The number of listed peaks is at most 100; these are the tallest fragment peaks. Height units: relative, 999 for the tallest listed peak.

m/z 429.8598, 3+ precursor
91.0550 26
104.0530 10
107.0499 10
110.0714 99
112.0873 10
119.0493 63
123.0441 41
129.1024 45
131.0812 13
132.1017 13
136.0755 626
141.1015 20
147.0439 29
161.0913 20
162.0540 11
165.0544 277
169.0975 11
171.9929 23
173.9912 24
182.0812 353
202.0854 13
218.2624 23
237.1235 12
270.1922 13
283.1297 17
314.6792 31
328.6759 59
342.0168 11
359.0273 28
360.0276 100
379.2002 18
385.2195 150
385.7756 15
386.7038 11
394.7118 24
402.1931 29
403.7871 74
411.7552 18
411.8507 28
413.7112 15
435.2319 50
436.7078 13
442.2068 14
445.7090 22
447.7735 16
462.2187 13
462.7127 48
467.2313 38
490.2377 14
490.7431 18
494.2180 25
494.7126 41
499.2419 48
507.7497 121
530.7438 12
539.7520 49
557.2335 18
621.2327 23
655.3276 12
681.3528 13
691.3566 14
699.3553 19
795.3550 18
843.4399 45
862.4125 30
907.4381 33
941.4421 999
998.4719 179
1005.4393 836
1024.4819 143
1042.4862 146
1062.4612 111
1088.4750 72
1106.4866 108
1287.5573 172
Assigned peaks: 182.08 [y1 +Y]; 283.13 [y2 +T]; 270.19 [b2 +RL]; 385.22 [b3 +D]; 328.68 [b5^2 +DR]; 402.19 [b6^2 +M[Oxidation]]; 445.71 [b7^2 +S]; 1005.44 [b8 +D]; 1106.49 [b9 +T]; 557.23 [y9-H2O^2]; 436.71 [b7-H2O^2]; 941.44 [b8-CH4SO]; 494.22 [b8-H2O^2]; 494.71 [b8-NH3^2]; 1042.49 [b9-CH4SO]; 1088.48 [b9-H2O]; 1287.56 [prec]; 104.05 [imm. M]; 112.09 [imm. R-NH3]; 136.08 [imm. Y]
Best hit: RLDDRM[Oxidation]SDTY 99%
Chemical formula: C51H82N16O21S | Monoisotopic mass: 1286.5561 Da | Mass error: +1.1 ppm | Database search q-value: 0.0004 | Protein: Voltage-gated potassium channel regulatory subunit KCNG3 (KCNG3, Q8TAE7) | Neutral mass: 1286.558 Da | Residues the ladder does not order: R1-L2, D4-R5

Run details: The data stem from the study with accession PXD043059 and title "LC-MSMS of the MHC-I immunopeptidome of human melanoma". Source organism: Homo sapiens. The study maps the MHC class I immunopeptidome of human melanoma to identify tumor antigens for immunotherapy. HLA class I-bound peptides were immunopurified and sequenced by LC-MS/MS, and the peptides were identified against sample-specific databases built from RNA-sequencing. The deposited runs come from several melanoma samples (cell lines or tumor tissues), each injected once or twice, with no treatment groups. Sample details: extract: MHC class I immunoprecipitated peptides. The peptides went into the measurement without being digested by a protease. Run on orbitrap.